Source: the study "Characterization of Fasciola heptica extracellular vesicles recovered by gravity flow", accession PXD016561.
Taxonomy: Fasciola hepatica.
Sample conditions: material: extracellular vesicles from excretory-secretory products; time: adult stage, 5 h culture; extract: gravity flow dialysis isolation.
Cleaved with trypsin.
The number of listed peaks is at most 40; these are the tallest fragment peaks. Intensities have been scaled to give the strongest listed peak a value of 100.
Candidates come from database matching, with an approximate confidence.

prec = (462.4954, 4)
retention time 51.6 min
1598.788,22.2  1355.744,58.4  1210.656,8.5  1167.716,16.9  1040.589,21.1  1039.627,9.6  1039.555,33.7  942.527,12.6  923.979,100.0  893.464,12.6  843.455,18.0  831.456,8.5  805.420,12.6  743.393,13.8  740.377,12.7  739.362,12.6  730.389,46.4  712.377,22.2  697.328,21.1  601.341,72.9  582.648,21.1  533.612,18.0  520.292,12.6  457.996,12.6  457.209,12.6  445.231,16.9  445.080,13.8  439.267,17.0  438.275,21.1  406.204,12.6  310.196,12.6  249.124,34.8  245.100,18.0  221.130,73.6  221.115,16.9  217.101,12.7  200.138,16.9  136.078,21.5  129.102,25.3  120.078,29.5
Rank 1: TFNESTKPVLEYYKK - 99%
Modified residues: none | Formula: C86H131N19O26 | Calculated monoisotopic mass: 1845.9513 Da | Precursor error: +0.7 ppm | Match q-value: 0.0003 | Organism: Fasciola hepatica | Precursor neutral mass: 1845.952 Da | Residues whose order the peaks leave open: N3-E4, S5-K7, Y13-K15
Assignments: Imm-F at 120.078 | y1-18 at 129.102 | Imm-Y at 136.078 | a2 at 221.130 | b2 at 249.124 | y3 at 438.275 | parent-18^4 at 457.996 | y8^2 at 520.292 | y13^3 at 533.612 | y14^3 at 582.648 | y4 at 601.341 | y5-18 at 712.377 | y5 at 730.389 | y6 at 843.455 | parent^2 at 923.979 | y7 at 942.527 | y11 at 1355.744